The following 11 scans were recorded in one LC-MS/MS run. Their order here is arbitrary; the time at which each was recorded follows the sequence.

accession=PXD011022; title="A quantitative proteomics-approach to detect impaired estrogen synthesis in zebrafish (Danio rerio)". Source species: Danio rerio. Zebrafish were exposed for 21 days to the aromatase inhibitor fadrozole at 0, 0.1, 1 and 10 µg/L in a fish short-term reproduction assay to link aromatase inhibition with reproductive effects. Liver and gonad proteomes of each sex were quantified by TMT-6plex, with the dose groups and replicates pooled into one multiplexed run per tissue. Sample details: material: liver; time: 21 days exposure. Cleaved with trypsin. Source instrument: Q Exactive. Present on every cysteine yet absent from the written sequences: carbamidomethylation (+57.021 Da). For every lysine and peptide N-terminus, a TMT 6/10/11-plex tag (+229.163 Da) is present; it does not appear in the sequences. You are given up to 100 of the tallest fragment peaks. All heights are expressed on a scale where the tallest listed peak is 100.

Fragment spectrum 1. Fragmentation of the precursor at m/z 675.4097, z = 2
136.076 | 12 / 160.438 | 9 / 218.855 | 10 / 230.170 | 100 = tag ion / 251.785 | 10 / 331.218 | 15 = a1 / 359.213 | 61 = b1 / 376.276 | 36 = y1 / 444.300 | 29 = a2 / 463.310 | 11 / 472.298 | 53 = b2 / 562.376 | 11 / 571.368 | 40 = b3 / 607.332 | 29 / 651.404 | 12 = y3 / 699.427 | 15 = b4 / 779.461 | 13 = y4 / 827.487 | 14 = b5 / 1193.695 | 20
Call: ELVQQFK, 0.99
tR = 35.7 min

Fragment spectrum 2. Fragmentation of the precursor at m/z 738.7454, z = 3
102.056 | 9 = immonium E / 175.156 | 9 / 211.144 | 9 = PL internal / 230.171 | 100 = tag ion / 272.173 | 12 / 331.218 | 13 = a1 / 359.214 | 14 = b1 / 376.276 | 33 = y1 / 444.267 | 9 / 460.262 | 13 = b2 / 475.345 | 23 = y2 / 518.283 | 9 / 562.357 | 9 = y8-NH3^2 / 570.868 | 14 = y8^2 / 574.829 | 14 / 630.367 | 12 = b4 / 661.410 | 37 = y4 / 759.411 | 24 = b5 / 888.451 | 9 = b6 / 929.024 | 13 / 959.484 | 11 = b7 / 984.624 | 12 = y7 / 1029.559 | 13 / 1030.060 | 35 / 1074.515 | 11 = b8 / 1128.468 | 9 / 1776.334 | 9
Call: ETGLEEADRPLLGEVK, 0.99
tR = 42.5 min

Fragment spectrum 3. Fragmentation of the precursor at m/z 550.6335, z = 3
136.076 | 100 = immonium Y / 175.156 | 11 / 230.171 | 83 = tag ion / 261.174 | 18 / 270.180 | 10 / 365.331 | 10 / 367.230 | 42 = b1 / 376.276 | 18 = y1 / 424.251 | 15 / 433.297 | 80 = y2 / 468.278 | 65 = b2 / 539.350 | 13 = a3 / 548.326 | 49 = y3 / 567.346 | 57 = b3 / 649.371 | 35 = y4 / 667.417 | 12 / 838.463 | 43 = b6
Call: HTVVGDYTDGK, 0.99
tR = 9.4 min

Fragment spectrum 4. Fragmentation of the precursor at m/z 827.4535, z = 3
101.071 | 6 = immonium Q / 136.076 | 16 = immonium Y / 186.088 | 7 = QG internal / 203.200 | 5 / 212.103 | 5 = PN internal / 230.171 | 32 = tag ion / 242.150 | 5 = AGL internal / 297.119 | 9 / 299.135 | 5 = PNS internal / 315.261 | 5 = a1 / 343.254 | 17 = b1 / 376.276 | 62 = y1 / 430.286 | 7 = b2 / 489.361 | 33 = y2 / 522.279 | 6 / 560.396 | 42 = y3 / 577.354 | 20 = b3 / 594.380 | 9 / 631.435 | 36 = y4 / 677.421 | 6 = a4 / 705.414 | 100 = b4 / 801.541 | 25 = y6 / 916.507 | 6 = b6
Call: ISFQPNSGAQGEYAGLAAIK, 0.99
tR = 70.5 min

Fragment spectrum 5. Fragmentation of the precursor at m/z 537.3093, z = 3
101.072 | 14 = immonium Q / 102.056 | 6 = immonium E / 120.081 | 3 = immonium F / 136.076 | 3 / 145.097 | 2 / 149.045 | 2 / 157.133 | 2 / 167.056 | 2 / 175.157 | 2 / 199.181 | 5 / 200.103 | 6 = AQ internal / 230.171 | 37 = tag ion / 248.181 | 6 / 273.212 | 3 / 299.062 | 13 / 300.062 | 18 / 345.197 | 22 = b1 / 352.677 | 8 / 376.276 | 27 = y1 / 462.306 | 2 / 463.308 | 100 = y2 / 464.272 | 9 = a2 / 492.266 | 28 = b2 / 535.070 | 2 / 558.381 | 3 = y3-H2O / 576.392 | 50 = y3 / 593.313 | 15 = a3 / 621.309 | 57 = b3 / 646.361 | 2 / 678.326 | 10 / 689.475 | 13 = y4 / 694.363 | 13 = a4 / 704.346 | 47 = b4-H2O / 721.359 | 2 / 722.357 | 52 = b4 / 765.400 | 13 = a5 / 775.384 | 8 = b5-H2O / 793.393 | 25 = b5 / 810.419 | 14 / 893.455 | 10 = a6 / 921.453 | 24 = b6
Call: DFETAQLLSK, 0.99
tR = 53.5 min

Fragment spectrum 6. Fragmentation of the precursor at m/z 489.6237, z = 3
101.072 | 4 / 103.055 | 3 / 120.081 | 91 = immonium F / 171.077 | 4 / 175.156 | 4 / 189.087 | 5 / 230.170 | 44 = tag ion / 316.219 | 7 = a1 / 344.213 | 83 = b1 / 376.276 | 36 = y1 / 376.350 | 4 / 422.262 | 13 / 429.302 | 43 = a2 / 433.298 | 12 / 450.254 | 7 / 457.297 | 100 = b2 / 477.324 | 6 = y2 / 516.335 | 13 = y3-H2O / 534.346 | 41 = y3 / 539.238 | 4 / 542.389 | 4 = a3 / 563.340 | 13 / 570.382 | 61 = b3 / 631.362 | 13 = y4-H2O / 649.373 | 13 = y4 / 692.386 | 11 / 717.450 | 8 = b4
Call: NLLFTDGTK, 0.99
tR = 48.6 min

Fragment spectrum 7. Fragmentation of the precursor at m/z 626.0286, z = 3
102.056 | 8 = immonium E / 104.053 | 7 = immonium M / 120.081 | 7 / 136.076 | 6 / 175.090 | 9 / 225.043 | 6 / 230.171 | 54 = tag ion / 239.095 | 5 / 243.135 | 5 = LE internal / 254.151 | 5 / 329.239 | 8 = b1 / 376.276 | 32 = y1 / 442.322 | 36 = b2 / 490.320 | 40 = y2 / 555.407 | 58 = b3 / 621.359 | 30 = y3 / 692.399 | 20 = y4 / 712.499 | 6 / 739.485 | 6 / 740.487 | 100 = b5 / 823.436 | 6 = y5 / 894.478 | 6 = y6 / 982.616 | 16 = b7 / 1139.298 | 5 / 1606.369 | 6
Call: VILANLEAMAMNK, 0.99
tR = 118.5 min

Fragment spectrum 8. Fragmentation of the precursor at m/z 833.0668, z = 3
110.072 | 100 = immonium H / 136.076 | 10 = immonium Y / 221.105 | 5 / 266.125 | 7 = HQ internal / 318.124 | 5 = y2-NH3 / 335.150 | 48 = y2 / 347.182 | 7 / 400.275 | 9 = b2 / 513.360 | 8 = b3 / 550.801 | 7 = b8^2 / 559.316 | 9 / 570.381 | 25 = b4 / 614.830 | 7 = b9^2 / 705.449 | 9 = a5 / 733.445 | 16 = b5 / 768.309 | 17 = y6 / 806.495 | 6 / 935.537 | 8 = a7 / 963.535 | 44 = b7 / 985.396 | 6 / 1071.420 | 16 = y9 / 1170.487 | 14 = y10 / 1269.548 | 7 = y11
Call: GILGYTEHQVVSTDFNGDCR, 0.99
tR = 53.6 min

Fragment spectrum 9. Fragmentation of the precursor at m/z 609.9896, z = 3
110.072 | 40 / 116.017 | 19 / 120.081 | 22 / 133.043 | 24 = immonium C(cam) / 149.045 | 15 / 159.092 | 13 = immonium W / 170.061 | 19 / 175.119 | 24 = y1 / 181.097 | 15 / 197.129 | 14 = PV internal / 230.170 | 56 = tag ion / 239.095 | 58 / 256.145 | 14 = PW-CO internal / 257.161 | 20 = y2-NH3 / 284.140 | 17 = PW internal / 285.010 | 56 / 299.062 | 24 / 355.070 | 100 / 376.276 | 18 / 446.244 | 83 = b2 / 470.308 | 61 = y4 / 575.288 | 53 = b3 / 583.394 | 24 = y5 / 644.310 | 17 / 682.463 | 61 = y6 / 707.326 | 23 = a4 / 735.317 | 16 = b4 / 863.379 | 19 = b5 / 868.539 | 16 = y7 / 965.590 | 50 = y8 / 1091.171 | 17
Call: TDECQPWVLPVVR, 0.99
tR = 66.9 min

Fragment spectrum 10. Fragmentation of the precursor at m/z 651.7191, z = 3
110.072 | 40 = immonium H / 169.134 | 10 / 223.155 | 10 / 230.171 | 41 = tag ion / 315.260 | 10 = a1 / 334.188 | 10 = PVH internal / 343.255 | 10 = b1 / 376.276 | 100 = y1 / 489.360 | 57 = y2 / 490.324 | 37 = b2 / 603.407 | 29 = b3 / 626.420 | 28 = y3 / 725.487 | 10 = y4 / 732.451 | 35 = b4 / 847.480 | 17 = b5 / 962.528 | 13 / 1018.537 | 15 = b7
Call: IFLEDNGLPVHIK, 0.99
tR = 79.0 min

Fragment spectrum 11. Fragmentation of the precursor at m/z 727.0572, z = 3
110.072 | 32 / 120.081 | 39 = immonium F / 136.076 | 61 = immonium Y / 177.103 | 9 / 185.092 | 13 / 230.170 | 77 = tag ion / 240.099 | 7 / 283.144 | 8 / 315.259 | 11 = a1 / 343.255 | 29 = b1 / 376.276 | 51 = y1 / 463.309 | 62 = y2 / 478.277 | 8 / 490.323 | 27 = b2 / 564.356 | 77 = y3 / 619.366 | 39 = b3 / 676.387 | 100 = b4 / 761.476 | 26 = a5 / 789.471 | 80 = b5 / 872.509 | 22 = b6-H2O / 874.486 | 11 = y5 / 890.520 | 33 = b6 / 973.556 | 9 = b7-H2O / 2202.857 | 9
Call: IFEGLTTEQGFYTSK, 0.99
tR = 83.9 min